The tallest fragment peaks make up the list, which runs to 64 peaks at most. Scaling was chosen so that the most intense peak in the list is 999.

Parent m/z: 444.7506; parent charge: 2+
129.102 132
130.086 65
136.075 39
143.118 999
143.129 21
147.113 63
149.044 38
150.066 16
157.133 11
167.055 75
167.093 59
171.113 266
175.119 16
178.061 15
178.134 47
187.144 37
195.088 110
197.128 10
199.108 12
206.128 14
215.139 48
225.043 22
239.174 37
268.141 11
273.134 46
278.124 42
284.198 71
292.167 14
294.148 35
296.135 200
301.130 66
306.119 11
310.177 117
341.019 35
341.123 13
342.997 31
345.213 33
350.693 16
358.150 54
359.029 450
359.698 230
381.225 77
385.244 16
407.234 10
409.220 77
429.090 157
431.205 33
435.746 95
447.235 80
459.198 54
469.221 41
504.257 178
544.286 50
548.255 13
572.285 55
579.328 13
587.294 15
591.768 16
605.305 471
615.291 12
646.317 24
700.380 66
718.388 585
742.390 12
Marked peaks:
ion	m/z
y1-H2O	129.102
y1-NH3	130.086
Y immonium	136.075
a2	143.118
y1	147.113
internal GH-CO	167.093
b2	171.113
internal LT-CO	187.144
internal GH	195.088
internal LT-H2O	197.128
internal LT	215.139
internal HY-CO	273.134
internal TGH-H2O	278.124
b3	284.198
y2-H2O	292.167
y5-H2O^2	294.148
internal TGH	296.135
internal HY	301.130
y2	310.177
y6-H2O^2	350.693
internal GHY	358.150
y6^2	359.698
b4	385.244
y7-H2O^2	407.234
internal LTGH	409.220
parent-H2O^2	435.746
y3	447.235
internal TGHY	459.198
y4	504.257
b6	579.328
y5-H2O	587.294
y5	605.305
y6-H2O	700.380
y6	718.388
b7	742.390
Match: GILTGHYK
Probability: 99%
Modified residues: none; Molecular formula: C41H65N11O11; Mass error: +0.2 ppm; Intensity explained: 76%; From protein: Uncharacterized protein (DDB_G0267828, Q55G46); Residues: 209-216; Protein's organism: Dictyostelium discoideum; Residues the ladder does not order: G1-I2

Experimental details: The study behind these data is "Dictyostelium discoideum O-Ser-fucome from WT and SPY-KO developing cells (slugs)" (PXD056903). The biological material was derived from Dictyostelium discoideum. Sample details: strain: AX3; genotype: wild type; treatment: immunoprecipitation with anti-O-Ser-fucose antibody; extract: anti-FOS immunoprecipitate. The enzyme used for digestion was trypsin. Tandem mass spectra were obtained on Q Exactive Plus by means of HCD fragmentation.